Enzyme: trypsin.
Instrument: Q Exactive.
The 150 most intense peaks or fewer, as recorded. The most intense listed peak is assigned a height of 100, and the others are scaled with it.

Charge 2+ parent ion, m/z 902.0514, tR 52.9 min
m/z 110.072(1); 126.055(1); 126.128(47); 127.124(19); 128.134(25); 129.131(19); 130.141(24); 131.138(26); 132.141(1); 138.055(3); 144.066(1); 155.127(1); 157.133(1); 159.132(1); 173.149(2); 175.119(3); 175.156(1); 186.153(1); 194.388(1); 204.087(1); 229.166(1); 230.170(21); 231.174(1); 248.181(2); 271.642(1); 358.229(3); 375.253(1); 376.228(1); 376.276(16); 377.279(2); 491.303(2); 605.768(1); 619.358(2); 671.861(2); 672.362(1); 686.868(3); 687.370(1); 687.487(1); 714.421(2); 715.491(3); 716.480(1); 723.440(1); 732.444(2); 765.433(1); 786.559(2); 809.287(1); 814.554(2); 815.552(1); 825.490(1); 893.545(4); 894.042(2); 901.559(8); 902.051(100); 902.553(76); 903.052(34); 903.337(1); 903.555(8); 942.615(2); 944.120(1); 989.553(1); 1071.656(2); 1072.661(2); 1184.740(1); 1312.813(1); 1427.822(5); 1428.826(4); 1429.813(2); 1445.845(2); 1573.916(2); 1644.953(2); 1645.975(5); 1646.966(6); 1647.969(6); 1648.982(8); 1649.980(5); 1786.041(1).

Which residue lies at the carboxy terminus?
Lysine (K)

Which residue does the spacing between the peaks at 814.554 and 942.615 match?
The gap comes to 128.061. The residue that fits is glutamine (Q), residue mass 128.059.

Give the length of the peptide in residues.
The peptide has 9 residues.

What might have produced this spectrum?
1. (tmt)-QK(tmt)VQELQDK(tmt) (near certain)

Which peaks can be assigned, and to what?
126.128 (reporter ion) | 127.124 (reporter ion) | 128.134 (reporter ion) | 129.131 (reporter ion) | 130.141 (reporter ion) | 131.138 (reporter ion) | 132.141 (reporter ion 13C) | 230.170 (cleaved tag) | 231.174 (cleaved tag 13C) | 358.229 (b1) | 376.276 (y1) | 377.279 (y1 13C) | 491.303 (y2) | 619.358 (y3) | 687.487 (a2) | 714.421 (b8++) | 715.491 (b2) | 723.440 (y8++) | 732.444 (y4) | 786.559 (a3) | 814.554 (b3) | 815.552 (b3 13C) | 893.545 (parent-NH3++) | 894.042 (parent-NH3++ 13C) | 902.051 (parent++) | 902.553 (parent++ 13C) | 903.052 (parent++ 13C2) | 903.555 (parent++ 13C3) | 942.615 (b4) | 989.553 (y6) | 1071.656 (b5) | 1072.661 (b5 13C) | 1184.740 (b6) | 1312.813 (b7) | 1427.822 (b8) | 1428.826 (b8 13C)

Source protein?
Apolipoprotein A-I (APOA1, P15497), residues 155 to 163.